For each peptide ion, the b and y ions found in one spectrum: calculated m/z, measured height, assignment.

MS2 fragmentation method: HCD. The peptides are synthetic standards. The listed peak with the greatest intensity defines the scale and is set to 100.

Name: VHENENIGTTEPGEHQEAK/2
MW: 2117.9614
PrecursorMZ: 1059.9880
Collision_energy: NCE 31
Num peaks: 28
218.150 5 y2
237.135 72 b2
347.193 7 y3
366.177 49 b3
475.251 13 y4
480.220 14 b4
609.263 22 b5
612.310 26 y5
723.306 29 b6
741.353 5 y6
798.374 6 y7
836.390 35 b7
877.403 10 y16^2
893.411 8 b8
895.427 100 y8
951.417 7 b17^2
986.935 5 b18^2
994.459 9 b9
1010.454 22 y18^2
1024.469 12 y9
1125.517 14 y10
1224.549 14 b11
1226.565 13 y11
1283.586 51 y12
1396.670 7 y13
1510.713 10 y14
1753.799 10 y16
1882.841 9 y17

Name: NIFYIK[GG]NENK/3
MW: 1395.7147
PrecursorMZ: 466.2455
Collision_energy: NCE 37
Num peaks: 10
147.113 63 y1
228.134 64 b2
261.156 67 y2
375.203 19 b3
390.198 19 y3
430.235 16 y6^2
504.241 100 y4
746.379 89 y5
859.463 51 y6
1022.527 15 y7

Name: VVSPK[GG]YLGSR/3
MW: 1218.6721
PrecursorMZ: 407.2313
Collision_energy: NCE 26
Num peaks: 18
175.119 3 y1
199.144 34 b2
216.632 2 y4^2
262.151 3 y2
286.176 7 b3
298.164 1 y5^2
313.187 1 b5^2
319.172 56 y3
419.233 11 y6^2
432.257 36 y4
467.759 90 y7^2
511.275 100 y8^2
560.809 4 y9^2
595.320 40 y5
625.367 2 b5
788.430 3 b6
837.458 10 y6
934.510 6 y7

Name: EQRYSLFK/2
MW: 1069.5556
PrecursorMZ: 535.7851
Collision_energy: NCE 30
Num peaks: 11
147.113 95 y1
294.181 59 y2
407.265 7 y3
414.210 4 b3
471.264 50 y7^2
494.297 7 y4
657.361 4 y5
664.305 25 b5
777.389 100 b6
813.462 4 y6
924.457 77 b7

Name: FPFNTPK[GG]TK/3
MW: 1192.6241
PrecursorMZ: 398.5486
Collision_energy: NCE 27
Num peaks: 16
147.113 10 y1
245.128 34 b2
248.160 34 y2
294.179 32 y4^2
344.703 2 y5^2
392.197 19 b3
475.259 2 y7^2
490.298 34 y3
506.240 34 b4
523.785 18 y8^2
587.351 100 y4
607.287 15 b5
688.399 14 y5
704.340 3 b6
802.442 16 y6
949.510 8 y7

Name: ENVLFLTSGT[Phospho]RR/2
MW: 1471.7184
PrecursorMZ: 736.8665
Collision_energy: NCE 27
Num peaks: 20
175.119 28 y1
244.093 39 b2
331.220 38 y2
343.161 100 b3
435.713 5 y7^2
456.245 30 b4
509.247 24 y8^2
565.790 30 y9^2
569.256 15 y4
603.314 24 b5
615.324 16 y10^2
656.288 30 y5
672.345 13 y11^2
716.398 12 b6
757.335 52 y6
817.445 6 b7
870.419 55 y7
1017.488 59 y8
1130.572 30 y9
1298.614 8 b11

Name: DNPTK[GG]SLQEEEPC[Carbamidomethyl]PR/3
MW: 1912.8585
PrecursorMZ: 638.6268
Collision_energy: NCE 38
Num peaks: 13
175.119 7 y1
230.077 18 b2
265.131 13 y4^2
272.172 16 y2
432.202 8 y3
529.255 100 y4
658.298 20 y5
787.340 25 y6
916.383 29 y7
1044.442 14 y8
1157.526 8 y9
1244.558 17 y10
1486.695 3 y11